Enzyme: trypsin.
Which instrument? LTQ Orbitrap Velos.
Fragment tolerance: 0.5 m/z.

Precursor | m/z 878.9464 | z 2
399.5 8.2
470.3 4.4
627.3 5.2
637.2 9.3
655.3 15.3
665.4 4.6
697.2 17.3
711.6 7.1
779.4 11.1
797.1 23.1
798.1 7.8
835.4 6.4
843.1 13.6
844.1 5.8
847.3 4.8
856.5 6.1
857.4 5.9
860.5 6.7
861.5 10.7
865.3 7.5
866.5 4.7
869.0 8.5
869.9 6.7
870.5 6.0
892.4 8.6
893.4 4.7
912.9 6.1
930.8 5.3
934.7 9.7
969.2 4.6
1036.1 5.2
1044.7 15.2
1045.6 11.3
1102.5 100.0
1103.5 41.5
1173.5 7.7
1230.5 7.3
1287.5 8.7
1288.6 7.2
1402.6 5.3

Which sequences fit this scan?
APADDGGAPIINYVVER
ID confidence: 0.99
Other candidates: none

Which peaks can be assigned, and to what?
470.3 (b5+), 627.3 (a8+), 637.2 (b8-H2O+), 655.3 (b8+), 665.4 (y5+), 779.4 (y6+), 847.3 (b10-H2O+), 865.3 (b10+), 866.5 (b10+ isotope), 892.4 (y7+), 893.4 (y7+ isotope), 1102.5 (y9+), 1103.5 (y9+ isotope), 1173.5 (y10+), 1230.5 (y11+), 1287.5 (y12+), 1288.6 (y12+ isotope), 1402.6 (y13+)

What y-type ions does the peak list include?
y5, y6, y7, y9, y10, y11, y12 and y13.

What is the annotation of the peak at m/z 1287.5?
m/z 1287.5 is y12+: the last 12 residues (GGAPIINYVVER), charge 1+.

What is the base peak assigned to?
The signal at m/z 1102.5 is annotated y9+: the last 9 residues (PIINYVVER), charge 1+.

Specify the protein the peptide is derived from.
non-specific serine/threonine protein kinase (BEMITA_LOCUS13833, A0A9P0AP93), residues 1833 to 1849.